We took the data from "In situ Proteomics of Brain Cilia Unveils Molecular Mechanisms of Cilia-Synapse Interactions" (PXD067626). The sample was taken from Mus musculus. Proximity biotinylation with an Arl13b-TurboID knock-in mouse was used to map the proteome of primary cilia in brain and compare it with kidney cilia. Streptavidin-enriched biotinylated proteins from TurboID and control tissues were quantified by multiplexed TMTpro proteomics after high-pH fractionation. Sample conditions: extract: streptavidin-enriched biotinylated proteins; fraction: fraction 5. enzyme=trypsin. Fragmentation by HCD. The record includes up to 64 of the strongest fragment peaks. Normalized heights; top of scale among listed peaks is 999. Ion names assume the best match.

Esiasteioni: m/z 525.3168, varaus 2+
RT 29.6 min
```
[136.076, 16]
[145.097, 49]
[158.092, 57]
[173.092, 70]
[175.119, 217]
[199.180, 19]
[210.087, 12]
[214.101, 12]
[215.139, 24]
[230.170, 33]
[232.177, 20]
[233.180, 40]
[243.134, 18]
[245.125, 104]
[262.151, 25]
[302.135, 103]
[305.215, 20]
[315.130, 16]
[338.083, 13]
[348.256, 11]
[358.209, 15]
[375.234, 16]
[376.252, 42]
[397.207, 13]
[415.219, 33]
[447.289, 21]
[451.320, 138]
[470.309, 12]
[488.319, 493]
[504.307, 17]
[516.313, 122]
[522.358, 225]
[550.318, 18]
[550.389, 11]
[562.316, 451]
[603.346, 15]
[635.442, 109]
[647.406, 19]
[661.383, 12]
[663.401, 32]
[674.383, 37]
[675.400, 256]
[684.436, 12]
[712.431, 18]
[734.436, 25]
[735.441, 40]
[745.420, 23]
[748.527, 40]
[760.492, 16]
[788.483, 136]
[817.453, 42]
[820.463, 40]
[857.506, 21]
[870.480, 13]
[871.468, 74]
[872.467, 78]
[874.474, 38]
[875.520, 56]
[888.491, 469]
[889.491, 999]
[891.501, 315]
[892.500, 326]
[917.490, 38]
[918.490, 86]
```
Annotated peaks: 175.119 y1; 262.151 y2; 375.234 y3; 488.319 y4; 603.346 y5; 674.383 y6; 376.252 b1; 447.289 b2; 562.316 b3; 675.400 b4; 788.483 b5; 875.520 b6; 158.092 y1-17; 245.125 y2-17; 358.209 y3-17; 470.309 y4-18; 857.506 b6-18; 348.256 a1; 647.406 a4; 760.492 a5; 516.313 precursor-18(2+); 305.215 whole tag
Interpretation: (+304.21)-AADLISR [confident, 99%]
Chemical formula: C39[13C]7H81N11[15N]2O14; Share of listed intensity explained: 37%; Bond coverage: 6 of 6; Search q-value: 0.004; Neutral mass: 1048.619 Da; Residues whose order the peaks leave open: none